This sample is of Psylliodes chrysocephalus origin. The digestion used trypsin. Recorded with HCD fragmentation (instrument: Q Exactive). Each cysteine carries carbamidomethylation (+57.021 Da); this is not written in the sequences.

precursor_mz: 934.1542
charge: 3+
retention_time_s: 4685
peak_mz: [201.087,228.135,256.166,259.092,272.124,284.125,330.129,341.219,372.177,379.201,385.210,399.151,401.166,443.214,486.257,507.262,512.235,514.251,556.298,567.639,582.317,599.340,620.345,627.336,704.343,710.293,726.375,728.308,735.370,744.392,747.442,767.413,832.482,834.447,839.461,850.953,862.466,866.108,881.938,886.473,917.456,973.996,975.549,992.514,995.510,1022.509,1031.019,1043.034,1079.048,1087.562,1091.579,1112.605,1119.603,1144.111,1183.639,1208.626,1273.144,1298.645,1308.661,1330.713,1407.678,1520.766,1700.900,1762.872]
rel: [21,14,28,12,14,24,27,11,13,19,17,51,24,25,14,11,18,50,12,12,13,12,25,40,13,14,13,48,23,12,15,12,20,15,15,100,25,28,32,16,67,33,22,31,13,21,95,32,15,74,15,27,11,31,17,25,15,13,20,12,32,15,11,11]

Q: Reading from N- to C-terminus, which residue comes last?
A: Residue: lysine (K).

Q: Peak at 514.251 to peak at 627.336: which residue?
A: A difference of 113.085 is observed; it matches leucine or isoleucine (L/I), residue mass 113.084.

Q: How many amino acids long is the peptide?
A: Peptide length = 25 residues.

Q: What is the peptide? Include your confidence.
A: IAAEELINLANQLSNDEKVDLQTMK (prob. 99%)

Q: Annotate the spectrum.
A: 201.087 [internal AE], 228.135 [internal IN], 256.166 [b3], 259.092 [internal EE], 272.124 [internal AAE], 330.129 [internal AEE], 341.219 [internal LIN], 372.177 [internal EEL], 379.201 [y3], 385.210 [b4], 401.166 [internal AAEE], 443.214 [internal AEEL], 486.257 [a5], 507.262 [y4], 514.251 [b5], 599.340 [a6], 620.345 [y5], 627.336 [b6], 704.343 [y12 2+], 735.370 [y6], 834.447 [y7], 881.938 [y15 2+], 917.456 [y16 2+], 973.996 [y17 2+], 1022.509 [y18-NH3 2+], 1031.019 [y18 2+], 1079.048 [y19-NH3 2+], 1087.562 [y19 2+], 1091.579 [y9], 1144.111 [y20 2+], 1208.626 [y21 2+], 1273.144 [y22 2+], 1308.661 [y23 2+], 1407.678 [y12], 1520.766 [y13], 1762.872 [y15]

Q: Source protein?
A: Methylthioribose-1-phosphate isomerase (PSYICH_LOCUS11207, A0A9P0D2R9), residues 97 to 121.